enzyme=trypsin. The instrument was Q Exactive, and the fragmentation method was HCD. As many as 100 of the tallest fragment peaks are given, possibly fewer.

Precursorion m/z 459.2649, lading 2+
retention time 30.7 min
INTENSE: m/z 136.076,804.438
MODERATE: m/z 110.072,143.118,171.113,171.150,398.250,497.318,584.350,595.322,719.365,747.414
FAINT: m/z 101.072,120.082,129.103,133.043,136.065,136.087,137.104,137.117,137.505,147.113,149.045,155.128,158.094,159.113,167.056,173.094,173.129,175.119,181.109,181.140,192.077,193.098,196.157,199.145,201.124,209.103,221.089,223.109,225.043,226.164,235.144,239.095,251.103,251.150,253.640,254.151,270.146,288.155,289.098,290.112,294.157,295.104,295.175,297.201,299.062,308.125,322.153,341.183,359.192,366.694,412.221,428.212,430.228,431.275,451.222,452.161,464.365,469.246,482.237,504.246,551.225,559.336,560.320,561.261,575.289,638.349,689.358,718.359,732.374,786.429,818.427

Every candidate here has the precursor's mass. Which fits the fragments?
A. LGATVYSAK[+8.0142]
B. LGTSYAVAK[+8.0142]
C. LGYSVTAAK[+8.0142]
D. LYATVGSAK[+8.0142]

Choice C (LGYSVTAAK[+8.0142]). A count of matched b and y ions gives 5 for A, 7 for B, 9 for C and 4 for D.

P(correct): 99%
Annotated peaks:
* 155.128 = y1+ +K[+8.0142]
* 226.164 = y2+ +A
* 297.201 = y3+ +A
* 398.250 = y4+ +T
* 497.318 = y5+ +V
* 584.350 = y6+ +S
* 747.414 = y7+ +Y
* 804.438 = y8+ +G
* 171.113 = b2+ +LG
* 137.117 = y1-H2O+
* 786.429 = y8-H2O+
* 143.118 = a2+
* 173.094 = internal-TA
* 173.129 = internal-VT-CO
* 201.124 = internal-VT
* 223.109 = internal-YS-CO
* 251.103 = internal-YS
* 270.146 = internal-SVT-H2O
* 288.155 = internal-SVT
* 290.112 = internal-GYS-H2O
* 308.125 = internal-GYS
* 359.192 = internal-SVTA
* 451.222 = internal-YSVT
* 136.076 = immonium Y